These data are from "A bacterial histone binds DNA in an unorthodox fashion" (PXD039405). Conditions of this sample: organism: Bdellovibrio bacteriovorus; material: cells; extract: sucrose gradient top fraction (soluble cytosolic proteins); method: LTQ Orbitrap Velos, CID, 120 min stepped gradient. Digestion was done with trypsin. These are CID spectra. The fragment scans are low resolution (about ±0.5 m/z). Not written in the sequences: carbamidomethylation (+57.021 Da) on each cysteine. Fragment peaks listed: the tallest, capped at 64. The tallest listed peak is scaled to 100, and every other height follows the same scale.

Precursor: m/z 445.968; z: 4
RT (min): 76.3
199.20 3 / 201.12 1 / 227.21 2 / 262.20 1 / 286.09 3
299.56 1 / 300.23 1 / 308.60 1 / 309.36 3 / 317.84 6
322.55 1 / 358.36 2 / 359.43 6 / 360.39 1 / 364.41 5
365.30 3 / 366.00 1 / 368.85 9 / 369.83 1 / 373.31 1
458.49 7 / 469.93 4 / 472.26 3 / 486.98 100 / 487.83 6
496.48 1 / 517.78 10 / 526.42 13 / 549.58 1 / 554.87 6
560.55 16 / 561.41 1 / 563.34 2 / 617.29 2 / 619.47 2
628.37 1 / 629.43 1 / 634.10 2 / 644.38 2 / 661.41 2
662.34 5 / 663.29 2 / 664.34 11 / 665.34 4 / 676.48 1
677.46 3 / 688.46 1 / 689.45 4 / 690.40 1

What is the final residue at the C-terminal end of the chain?
It is arginine (R).

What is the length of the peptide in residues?
15 residues long.

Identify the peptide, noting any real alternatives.
  TEHM(ox)FFGADRIDAVR, 99%

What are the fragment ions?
{"y_9^2": 486.98, "y_10^2": 560.55, "b_9^2": 526.42, "y_13^3 or b_9-H2O^2": 517.78, "y_8^2": 458.49, "b_5": 662.34, "b_11^2": 661.41, "b_5 isotope": 663.29}

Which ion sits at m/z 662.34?
What appears at m/z 662.34 is b_5, namely the first 5 residues (TEHMF), charge 1+.

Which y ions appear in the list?
y8, y9 and y10.

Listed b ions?
b5, b9 and b11.

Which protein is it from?
Pyruvate, phosphate dikinase (AZI85_04020, A0A150WL83, Bdellovibrio bacteriovorus), residues 590 to 604 (shared; other genes: 2).